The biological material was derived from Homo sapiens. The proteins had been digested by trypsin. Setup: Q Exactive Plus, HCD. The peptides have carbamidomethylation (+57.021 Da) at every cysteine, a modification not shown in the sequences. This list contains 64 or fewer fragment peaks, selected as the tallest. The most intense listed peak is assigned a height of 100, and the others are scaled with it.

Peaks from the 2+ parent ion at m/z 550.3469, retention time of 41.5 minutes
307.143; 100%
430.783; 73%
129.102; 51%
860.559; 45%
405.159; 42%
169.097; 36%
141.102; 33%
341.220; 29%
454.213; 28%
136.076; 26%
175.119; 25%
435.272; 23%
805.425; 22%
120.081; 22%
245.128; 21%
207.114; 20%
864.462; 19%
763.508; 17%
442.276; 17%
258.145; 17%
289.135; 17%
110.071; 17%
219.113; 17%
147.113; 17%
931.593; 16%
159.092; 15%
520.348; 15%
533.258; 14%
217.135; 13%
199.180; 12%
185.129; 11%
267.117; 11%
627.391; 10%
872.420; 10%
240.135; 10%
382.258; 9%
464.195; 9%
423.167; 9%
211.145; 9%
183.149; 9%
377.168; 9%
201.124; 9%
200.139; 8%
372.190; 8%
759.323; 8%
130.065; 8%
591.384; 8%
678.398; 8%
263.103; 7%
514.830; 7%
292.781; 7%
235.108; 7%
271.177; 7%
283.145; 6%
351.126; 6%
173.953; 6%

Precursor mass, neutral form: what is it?
1098.679 Da, obtained as 2 × (m/z − 1.00728).

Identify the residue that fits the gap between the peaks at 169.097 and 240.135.
The spacing of 71.038 matches alanine (A), whose residue mass is 71.037.

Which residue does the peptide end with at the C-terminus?
K, that is, lysine.

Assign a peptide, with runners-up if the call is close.
1. APAPPLVLPPK (prob. 99%)

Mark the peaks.
- 147.113: y1 +K
- 341.220: y3 +PP
- 763.508: y7
- 382.258: y7²⁺
- 860.559: y8 +P
- 430.783: y8²⁺
- 931.593: y9 +A
- 514.830: y10²⁺ +P
- 169.097: b2 +AP
- 240.135: b3 +A
- 129.102: y1-H2O
- 141.102: a2
- 520.348: internal PPLVL

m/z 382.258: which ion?
m/z 382.258 is y7²⁺: the last 7 residues (PLVLPPK), charge 2+.

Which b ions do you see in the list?
b2 and b3.

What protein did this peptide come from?
Transcription initiation factor TFIID subunit 3 (TAF3, Q5VWG9), residues 649 to 659.